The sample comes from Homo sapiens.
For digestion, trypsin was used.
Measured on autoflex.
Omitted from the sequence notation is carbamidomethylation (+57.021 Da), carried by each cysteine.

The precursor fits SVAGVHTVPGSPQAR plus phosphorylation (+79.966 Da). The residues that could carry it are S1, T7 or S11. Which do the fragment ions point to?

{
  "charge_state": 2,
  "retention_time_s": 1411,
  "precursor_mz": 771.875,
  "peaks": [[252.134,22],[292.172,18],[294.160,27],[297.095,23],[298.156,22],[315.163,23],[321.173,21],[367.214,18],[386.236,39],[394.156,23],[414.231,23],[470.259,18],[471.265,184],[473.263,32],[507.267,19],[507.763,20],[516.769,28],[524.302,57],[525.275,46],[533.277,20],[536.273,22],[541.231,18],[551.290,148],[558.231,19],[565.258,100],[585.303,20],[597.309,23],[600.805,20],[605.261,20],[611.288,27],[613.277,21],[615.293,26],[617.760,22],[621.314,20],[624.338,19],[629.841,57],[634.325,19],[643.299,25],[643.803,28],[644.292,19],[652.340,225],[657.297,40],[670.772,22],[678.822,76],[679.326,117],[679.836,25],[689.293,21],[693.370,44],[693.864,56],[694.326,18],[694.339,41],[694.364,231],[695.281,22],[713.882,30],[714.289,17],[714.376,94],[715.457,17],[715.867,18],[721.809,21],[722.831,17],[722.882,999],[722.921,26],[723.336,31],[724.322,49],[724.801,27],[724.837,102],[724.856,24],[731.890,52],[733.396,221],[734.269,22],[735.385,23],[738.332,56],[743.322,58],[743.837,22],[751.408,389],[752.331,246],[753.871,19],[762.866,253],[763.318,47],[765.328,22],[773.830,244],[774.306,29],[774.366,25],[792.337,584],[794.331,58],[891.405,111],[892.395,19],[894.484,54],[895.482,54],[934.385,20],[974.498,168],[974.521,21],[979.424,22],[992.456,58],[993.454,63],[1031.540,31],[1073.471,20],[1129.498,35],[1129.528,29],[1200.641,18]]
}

Judged by b7 at 652.340, b8 at 751.408 and y7 at 792.337, the fit is to S11 and not to T7. Placement on S11 fits b7 at 652.340, b8 at 751.408 and y7 at 792.337; placement on S1 does not. The site of modification is S11; the peptide is SVAGVHTVPGS(+79.97)PQAR.

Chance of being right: 0.99
Ion assignments:
m/z 471.265: y4
m/z 695.281: y6
m/z 792.337: y7
m/z 891.405: y8
m/z 992.456: y9
m/z 565.258: y10^2
m/z 643.299: y12^2
m/z 678.822: y13^2
m/z 315.163: b4
m/z 414.231: b5
m/z 551.290: b6
m/z 652.340: b7
m/z 751.408: b8
m/z 597.309: y6-H3PO4
m/z 694.364: y7-H3PO4
m/z 894.484: y9-H3PO4
m/z 1031.540: y10-H3PO4
m/z 629.841: y13-H3PO4^2
m/z 533.277: b6-H2O
m/z 634.325: b7-H2O
m/z 733.396: b8-H2O
m/z 974.498: b11-H3PO4
m/z 536.273: b12-H3PO4^2
m/z 386.236: a5
m/z 722.882: precursor-H3PO4^2
m/z 762.866: precursor-H2O^2
m/z 643.803: y12^2+i
m/z 679.326: y13^2+i
m/z 895.482: y9-H3PO4+i
m/z 993.454: y9+i